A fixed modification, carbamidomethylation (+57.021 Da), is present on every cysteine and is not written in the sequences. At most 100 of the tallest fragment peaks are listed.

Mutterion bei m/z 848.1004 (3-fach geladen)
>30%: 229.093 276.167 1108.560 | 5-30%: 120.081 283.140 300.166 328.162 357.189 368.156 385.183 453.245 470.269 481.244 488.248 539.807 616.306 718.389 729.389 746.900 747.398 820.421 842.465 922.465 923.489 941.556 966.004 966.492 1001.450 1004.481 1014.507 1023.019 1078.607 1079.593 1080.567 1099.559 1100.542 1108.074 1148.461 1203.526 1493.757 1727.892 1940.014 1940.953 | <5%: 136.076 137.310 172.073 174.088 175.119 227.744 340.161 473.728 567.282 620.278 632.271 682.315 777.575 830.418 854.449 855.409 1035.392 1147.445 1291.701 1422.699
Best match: GGNVGINSFGFGGSNVHVILQPN[+0.9840]TR
ID confidence: 0.99
Modifications: deamidation on N23
Chemical formula: C111H172N34O35
Monoisotopic mass: 2541.2724 Da
Error: +2.7 ppm
Bond coverage: 18 of 24
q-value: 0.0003
Species: Mus musculus
Neutral mass: 2541.279 Da
Order not shown by the fragments: G1-N3, F9-G10, G13-S14, N15-V16, P22-N23
Marked peaks:
immonium F 120.081
int GN 172.073
y1 175.119
b3 229.093
y2 276.167
a4 300.166
b4 328.162
a5 357.189
b5-NH3 368.156
b5 385.183
b6-NH3 481.244
y4 488.248
y9 2+ 539.807
y5 616.306
b8-NH3 682.315
y13 2+ 718.389
y6 729.389
y14 2+ 746.900
y14 2+ isotope 747.398
y15 2+ 820.421
y7 842.465
y17 2+ 922.465
y8 941.556
y18 2+ 966.004
y19-NH3 2+ 1014.507
y19 2+ 1023.019
y9 1078.607
y21-NH3 2+ 1099.559
y21 2+ 1108.074
y11 1291.701

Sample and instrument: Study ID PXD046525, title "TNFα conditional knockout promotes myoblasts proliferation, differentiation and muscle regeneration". The sample comes from Mus musculus. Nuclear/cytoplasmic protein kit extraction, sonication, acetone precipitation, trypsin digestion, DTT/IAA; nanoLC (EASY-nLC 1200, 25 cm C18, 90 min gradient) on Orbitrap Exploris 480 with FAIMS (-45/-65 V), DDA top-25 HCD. Recorded for this sample: material: primary myoblasts; genotype: floxed control (Tnf flox); time: 2 days differentiation; extract: cytoplasmic protein fraction. Enzyme used for proteolysis: trypsin. Note that the data were acquired on Orbitrap Exploris 480 with HCD fragmentation.